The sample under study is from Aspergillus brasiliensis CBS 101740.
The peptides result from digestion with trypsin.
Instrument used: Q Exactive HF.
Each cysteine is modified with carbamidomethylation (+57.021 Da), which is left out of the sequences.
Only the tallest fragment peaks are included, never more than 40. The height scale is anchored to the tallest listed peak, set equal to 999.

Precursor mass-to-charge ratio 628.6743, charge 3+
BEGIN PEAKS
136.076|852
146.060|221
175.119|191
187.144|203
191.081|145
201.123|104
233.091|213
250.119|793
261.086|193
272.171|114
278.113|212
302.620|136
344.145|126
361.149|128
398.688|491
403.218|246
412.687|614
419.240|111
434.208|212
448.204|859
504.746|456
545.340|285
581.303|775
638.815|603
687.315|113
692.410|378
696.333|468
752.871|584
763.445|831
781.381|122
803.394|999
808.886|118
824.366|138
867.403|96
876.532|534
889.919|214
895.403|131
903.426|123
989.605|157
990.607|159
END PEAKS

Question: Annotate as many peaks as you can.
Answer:
| m/z | ion |
|---|---|
| 175.12 | y1 |
| 545.34 | y5 |
| 692.41 | y6 |
| 763.45 | y7 |
| 876.53 | y8 |
| 989.61 | y9 |
| 824.37 | b7 |
| 412.69 | b7^2 |
| 895.40 | b8 |
| 448.20 | b8^2 |
| 504.75 | b9^2 |
| 867.40 | a8 |
| 990.61 | y9+i |

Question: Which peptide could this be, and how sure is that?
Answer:
#1 DGQTREHALLAFTLGVR (prob. 99%)

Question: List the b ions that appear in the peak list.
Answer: b7, b8 and b9.